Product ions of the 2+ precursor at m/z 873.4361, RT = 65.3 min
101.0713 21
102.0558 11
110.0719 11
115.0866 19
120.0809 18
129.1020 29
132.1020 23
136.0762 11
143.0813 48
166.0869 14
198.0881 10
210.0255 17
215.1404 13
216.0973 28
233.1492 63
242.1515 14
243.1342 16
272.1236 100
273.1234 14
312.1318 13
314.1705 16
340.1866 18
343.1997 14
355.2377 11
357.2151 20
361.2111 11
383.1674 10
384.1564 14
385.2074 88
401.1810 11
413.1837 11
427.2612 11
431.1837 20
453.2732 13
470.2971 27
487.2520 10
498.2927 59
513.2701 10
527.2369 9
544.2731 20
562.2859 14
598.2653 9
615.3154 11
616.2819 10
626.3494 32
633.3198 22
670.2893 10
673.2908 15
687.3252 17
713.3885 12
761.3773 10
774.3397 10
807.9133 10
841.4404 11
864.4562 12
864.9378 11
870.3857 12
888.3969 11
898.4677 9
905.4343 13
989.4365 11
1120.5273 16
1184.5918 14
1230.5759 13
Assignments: 132.1020 (y1), 233.1492 (y2), 361.2111 (y3), 562.2859 (y6), 633.3198 (y7), 761.3773 (y8), 905.4343 (y10), 1120.5273 (y12), 143.0813 (b2), 272.1236 (b3), 385.2074 (b4), 498.2927 (b5), 626.3494 (b6), 713.3885 (b7), 841.4404 (b8), 898.4677 (b9), 1184.5918 (b12), 215.1404 (y2-H2O), 343.1997 (y3-H2O), 487.2520 (y5-H2O), 544.2731 (y6-H2O), 615.3154 (y7-H2O), 888.3969 (y10-NH3), 1230.5759 (y13-H2O), 115.0866 (a2), 357.2151 (a4), 470.2971 (a5), 198.0881 (int. QS-H2O), 216.0973 (int. QS), 242.1515 (int. LQ), 243.1342 (int. EL), 314.1705 (int. AEL), 401.1810 (int. QSQG), 101.0713 (imm. Q), 102.0558 (imm. E)
Proposed sequence: AAELLQSQGSQAGGSQTL
Probability correct: 99%
Precursor mass error: -0.9 ppm; Explained intensity: 68%; Bonds covered: 14 of 17; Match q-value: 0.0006; Neutral mass: 1744.858 Da

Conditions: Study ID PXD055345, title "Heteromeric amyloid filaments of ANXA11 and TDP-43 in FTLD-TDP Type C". Source species: Homo sapiens. Recorded for this sample: material: prefrontal cortex, sarkosyl-insoluble filament extract; clinical group: FTLD-TDP type C; extract: sarkosyl-insoluble, chymotrypsin digest; fraction: 2. Enzyme used for proteolysis: chymotrypsin. Mass spectrometer Q Exactive Plus, fragmentation HCD.